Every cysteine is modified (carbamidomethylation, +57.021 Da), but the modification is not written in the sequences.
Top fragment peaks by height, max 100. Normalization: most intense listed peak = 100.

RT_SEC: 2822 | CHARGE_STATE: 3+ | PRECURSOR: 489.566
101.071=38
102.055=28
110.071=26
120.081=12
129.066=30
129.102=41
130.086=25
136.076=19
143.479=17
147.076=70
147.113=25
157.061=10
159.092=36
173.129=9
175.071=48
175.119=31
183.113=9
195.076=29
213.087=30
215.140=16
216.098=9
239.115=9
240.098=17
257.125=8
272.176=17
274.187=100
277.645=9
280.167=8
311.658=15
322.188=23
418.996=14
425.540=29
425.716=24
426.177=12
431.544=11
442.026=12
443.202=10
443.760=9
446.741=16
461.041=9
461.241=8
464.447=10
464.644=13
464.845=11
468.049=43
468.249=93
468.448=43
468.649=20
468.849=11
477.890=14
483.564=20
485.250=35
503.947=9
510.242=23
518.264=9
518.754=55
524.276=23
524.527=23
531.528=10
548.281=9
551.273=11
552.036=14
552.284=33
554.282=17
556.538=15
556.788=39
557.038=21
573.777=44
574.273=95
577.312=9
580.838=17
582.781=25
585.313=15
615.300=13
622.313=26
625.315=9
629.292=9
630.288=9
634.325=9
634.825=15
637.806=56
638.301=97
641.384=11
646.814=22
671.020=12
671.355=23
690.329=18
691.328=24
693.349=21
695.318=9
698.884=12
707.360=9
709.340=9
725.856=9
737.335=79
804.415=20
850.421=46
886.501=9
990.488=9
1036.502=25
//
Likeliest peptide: SSQQWIS[+27.9949]HYFR, 0.90
Modified residues: formylation on S7 | Protein match: Condensin complex subunit 1 (dpy-28, Q9U2M1) | Protein positions: 265-275 | Organism: Caenorhabditis elegans | Measured neutral mass: 1465.676 Da
Annotated peaks:
101.07: Q immonium
110.07: H immonium
120.08: F immonium
136.08: Y immonium
147.08: a2
157.06: b2-H2O
159.09: W immonium
175.07: b2
175.12: y1
216.10: int(SQ)
257.13: int(QQ)
311.66: y4 2+
322.19: y2
425.72: y6 2+
431.54: y9 3+
443.20: int(QQW)
483.56: parent-H2O 3+
485.25: y3
510.24: y7-NH3 2+
518.75: y7 2+
573.78: y8-H2O 2+
574.27: y8-NH3 2+
582.78: y8 2+
622.31: y4
637.81: y9-H2O 2+
638.30: y9-NH3 2+
646.81: y9 2+
690.33: y10 2+
737.34: y5
850.42: y6
1036.50: y7

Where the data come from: The sample analysed here came from Caenorhabditis elegans. Recombinant proteins cross-linked with 0.5 mM BS3, cross-linked bands excised from SDS-PAGE, in-gel trypsin digest; Vanquish Neo with 50 cm µPAC Neo column, 60 min gradient; Orbitrap Ascend DDA, stepped HCD. Sample conditions: treatment: BS3 cross-linking; dose: 0.5 mM BS3; extract: in-gel trypsin digest of cross-linked bands. For digestion, trypsin was used. The experiment used Orbitrap Ascend as its mass spectrometer.